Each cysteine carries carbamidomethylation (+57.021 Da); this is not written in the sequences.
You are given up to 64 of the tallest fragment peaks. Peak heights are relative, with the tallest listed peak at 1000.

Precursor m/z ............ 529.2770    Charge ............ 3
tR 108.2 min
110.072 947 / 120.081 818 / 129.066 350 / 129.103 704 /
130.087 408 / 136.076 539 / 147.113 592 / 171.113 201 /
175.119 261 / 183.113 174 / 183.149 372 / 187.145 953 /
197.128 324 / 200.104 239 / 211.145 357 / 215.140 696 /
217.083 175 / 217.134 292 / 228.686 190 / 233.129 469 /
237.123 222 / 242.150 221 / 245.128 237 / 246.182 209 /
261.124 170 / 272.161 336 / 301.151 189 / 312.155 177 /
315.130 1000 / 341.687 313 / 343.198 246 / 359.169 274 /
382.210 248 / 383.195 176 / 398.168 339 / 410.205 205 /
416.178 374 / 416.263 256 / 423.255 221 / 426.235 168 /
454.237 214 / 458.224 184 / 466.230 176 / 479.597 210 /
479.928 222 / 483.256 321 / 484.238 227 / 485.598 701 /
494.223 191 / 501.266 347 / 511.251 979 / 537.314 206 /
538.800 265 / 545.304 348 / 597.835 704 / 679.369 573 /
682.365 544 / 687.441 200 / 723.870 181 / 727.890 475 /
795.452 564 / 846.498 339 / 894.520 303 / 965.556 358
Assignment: MPYTQAVIHEIQR
Probability: 0.99
Other candidates: none
Mods: none; Molecular formula: C70H112N20O20S; Theoretical neutral mass: 1584.8082 Da; Explained intensity: 31%; Observed mass: 1584.809 Da; Residues the ladder does not order: T4-Q5, I11-Q12
Annotation: Imm-H 110.072 | y10(2+) 597.835 | y12(3+) 485.598 | y11(2+) 679.369 | y6 795.452 | y5 682.365 | Imm-Y 136.076 | y12(2+) 727.890 | y8 965.556 | y4 545.304 | y5(2+) 341.687 | y7 894.520 | y9-17(2+) 538.800 | y1 175.119 | y3 416.263 | int. TQA 301.151

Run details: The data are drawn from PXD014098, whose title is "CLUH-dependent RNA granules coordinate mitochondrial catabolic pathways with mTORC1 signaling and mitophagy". Sample: Mus musculus. Sample conditions: material: primary hepatocytes; genotype: liver-specific Cluh knockout. Protease: trypsin. The peptide ions were fragmented by HCD; the mass spectrometer was Q Exactive.